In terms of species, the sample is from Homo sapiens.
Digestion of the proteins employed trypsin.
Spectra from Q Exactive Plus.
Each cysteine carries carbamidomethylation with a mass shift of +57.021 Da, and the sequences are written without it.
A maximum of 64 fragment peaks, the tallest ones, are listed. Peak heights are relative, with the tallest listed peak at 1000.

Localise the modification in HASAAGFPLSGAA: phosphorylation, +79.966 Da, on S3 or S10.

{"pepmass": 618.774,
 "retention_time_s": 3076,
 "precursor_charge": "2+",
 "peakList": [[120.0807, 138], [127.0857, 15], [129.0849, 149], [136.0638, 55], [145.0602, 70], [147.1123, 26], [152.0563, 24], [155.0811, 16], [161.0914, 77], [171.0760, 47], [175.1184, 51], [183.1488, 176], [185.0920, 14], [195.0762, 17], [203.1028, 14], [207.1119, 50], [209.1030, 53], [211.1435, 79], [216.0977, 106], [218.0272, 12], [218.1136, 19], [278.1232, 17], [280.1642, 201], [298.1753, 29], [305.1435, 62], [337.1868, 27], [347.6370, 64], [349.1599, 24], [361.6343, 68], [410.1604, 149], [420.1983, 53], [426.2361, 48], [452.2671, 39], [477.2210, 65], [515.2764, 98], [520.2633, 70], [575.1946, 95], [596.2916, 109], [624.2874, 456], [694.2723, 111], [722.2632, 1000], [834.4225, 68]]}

The modification lies on S3, hence HAS(ph)AAGFPLSGAA. Agreement with b8^2 at 410.1604, y6 at 515.2764 and b7 at 722.2632 is found for S3 but not for S10.

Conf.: very strong
Assignments: 161.0914 = y2; 218.1136 = y3; 305.1435 = y4; 515.2764 = y6; 209.1030 = b2; 575.1946 = b6; 722.2632 = b7; 361.6343 = b7^2; 410.1604 = b8^2; 278.1232 = b3-H3PO4; 349.1599 = b4-H3PO4; 420.1983 = b5-H3PO4; 477.2210 = b6-H3PO4; 624.2874 = b7-H3PO4; 834.4225 = b9-H3PO4; 694.2723 = a7; 145.0602 = internal-SG; 183.1488 = internal-PL-CO; 211.1435 = internal-PL; 216.0977 = internal-SGA; 280.1642 = internal-PLS-H2O; 298.1753 = internal-PLS; 426.2361 = internal-PLSGA; 120.0807 = imm(F)